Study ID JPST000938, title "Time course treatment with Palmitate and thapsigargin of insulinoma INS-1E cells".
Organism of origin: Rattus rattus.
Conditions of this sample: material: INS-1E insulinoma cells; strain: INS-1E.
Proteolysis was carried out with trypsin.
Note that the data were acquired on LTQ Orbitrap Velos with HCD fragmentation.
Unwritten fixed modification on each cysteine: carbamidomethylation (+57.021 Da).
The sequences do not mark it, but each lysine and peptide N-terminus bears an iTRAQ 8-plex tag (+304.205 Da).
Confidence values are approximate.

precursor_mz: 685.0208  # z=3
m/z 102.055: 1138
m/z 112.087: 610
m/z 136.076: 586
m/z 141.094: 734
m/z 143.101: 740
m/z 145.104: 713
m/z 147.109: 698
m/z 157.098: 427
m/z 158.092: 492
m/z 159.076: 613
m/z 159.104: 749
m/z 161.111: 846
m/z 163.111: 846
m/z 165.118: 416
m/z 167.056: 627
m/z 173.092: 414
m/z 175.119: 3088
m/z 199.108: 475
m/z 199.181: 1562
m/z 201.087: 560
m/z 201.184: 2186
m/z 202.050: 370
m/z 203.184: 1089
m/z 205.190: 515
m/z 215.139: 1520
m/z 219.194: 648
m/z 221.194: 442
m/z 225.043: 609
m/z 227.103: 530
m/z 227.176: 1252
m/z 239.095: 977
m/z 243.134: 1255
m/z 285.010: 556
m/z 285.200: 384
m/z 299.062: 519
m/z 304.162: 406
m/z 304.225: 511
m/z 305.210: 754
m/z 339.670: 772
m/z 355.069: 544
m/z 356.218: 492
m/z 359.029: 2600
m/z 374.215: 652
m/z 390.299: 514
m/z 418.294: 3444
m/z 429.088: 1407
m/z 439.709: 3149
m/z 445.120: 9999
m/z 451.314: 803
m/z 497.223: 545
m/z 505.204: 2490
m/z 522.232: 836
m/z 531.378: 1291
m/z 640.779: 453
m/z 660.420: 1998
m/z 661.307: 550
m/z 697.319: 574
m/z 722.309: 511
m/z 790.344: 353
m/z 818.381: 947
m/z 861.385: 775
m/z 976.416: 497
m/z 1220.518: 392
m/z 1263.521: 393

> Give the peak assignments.
* 175.119 = y1
* 304.162 = y2
* 522.232 = y3
* 339.670 = y4^2
* 439.709 = y6^2
* 497.223 = y7^2
* 640.779 = y10^2
* 697.319 = y11^2
* 818.381 = y13^2
* 418.294 = b1
* 531.378 = b2
* 660.420 = b3
* 158.092 = y1-NH3
* 505.204 = y3-NH3
* 661.307 = y4-NH3
* 790.344 = y5-NH3
* 861.385 = y6-NH3
* 976.416 = y7-NH3
* 1263.521 = y10-NH3
* 390.299 = a1
* 356.218 = int(LEI)
* 102.055 = immonium E
* 112.087 = immonium R-NH3
* 305.210 = intact tag

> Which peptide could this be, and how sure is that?
LLEISAEDAERW(+31.99)ER
Chance of being right: 90%

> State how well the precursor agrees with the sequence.
Calculation gives m/z 685.0216, hence an error of -1.2 ppm.

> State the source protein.
Pre-mRNA-splicing factor SYF2 (Syf2, Q4QRB2, Rattus norvegicus), residues 99 to 112.